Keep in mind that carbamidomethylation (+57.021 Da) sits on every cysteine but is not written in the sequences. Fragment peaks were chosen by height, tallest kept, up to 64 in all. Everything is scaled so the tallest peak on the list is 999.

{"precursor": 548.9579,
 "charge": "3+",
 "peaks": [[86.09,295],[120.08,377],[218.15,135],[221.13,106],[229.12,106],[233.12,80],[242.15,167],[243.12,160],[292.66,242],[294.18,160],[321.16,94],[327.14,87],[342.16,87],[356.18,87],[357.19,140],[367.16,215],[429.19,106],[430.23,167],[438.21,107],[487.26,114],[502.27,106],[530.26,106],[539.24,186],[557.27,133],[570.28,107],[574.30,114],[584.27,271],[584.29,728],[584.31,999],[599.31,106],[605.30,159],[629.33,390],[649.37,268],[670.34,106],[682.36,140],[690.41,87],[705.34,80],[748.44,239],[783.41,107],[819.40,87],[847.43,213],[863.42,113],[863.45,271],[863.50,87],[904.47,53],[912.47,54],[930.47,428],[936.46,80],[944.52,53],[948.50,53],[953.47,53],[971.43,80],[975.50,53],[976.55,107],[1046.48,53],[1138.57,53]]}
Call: FTLWGLETIPGPDAK [0.90]
Modifications: none | Chemical formula: C78H117N17O22 | Monoisotopic mass: 1643.8559 Da | Error: -2.5 ppm | Intensity explained: 31% | Backbone bonds with an ion: 5 of 14 | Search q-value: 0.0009 | Source protein: Ribonuclease H2 subunit C (RNASEH2C, Q8TDP1) | Protein positions: 129-143 | Protein's organism: Homo sapiens | Precursor neutral mass: 1643.852 Da | Stretches of unproven order: F1-E7, T8-I9, P12-D13, A14-K15
Annotated peaks:
- y2, 218.15
- y4, 430.23
- y5, 487.26
- y6, 584.31
- y6(2+), 292.66
- b7, 847.43
- b8-H2O, 930.47
- a2, 221.13
- int PGPD, 367.16
- imm. L/I, 86.09

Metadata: Taxonomy: Homo sapiens. Proteins were proteolysed with trypsin. Data acquired on TripleTOF 5600.